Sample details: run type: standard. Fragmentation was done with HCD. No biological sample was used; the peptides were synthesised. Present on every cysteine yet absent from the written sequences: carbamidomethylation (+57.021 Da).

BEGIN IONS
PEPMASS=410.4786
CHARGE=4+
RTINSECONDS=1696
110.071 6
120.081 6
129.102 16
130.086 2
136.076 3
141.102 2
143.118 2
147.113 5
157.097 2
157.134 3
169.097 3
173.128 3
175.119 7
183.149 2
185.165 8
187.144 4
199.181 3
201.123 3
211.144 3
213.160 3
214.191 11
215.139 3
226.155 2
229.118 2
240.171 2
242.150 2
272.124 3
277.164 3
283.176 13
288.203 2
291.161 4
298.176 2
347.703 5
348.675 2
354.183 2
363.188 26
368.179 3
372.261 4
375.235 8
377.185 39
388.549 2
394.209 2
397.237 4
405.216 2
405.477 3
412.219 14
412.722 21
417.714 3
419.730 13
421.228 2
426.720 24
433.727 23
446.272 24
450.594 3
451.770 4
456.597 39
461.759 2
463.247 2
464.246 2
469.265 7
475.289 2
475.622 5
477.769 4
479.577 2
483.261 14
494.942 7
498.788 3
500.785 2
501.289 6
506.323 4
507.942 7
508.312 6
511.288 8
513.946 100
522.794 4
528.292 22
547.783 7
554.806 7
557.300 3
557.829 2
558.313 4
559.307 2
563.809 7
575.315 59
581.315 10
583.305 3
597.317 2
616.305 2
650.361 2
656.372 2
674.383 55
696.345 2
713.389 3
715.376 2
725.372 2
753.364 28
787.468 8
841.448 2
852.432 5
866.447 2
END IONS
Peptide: VGDLRSSHIVEASIR
How sure: confident
Modifications: none | Monoisotopic mass: 1637.8849 Da | Explained intensity: 49% | Bonds covered: 11 of 14 | Observed mass: 1637.885 Da | Order not shown by the fragments: L4-S7
Peak annotations:
m/z 175.119: y1
m/z 288.203: y2
m/z 375.235: y3
m/z 446.272: y4
m/z 575.315: y5
m/z 674.383: y6
m/z 787.468: y7
m/z 456.597: y12^3
m/z 494.942: y13^3
m/z 513.946: y14^3
m/z 157.097: b2
m/z 272.124: b3
m/z 715.376: b7
m/z 852.432: b8
m/z 426.720: b8^2
m/z 483.261: b9^2
m/z 597.317: b11^2
m/z 557.300: y5-H2O
m/z 656.372: y6-H2O
m/z 417.714: b8-H2O^2
m/z 129.102: a2
m/z 173.128: internal SI-CO
m/z 185.165: internal IV-CO
m/z 201.123: internal SI
m/z 213.160: internal IV
m/z 229.118: internal DL
m/z 110.071: immonium H